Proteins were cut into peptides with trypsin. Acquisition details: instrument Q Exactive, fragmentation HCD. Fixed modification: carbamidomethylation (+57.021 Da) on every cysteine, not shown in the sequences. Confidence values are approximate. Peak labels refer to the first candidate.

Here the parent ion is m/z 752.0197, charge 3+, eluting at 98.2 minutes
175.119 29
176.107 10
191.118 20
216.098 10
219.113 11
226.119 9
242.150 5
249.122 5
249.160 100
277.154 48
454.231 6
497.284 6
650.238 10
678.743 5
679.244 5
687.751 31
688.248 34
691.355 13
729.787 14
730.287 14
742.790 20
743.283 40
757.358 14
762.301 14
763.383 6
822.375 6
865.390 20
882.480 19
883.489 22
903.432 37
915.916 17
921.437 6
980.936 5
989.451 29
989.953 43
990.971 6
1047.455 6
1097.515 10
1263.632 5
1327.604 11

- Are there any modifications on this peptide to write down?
  No, there is none to report.

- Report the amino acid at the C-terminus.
  Arginine, R.

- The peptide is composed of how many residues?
  Its length is 19 residues.

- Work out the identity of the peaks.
  249.160 (a2), 277.154 (b2), 989.953 (y17²⁺ isotope), 903.432 (y7), 175.119 (y1), 989.451 (y17²⁺), 865.390 (y15²⁺), 915.916 (y16²⁺), 757.358 (y13²⁺), 691.355 (y5), 1327.604 (y11), 1097.515 (y9), 249.122 (internal FT), 980.936 (y17-NH3²⁺)

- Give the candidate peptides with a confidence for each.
  YLFTSESVTEGHPDKICDR
Confidence: 99%

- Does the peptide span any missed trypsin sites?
  It contains 1, located after K15.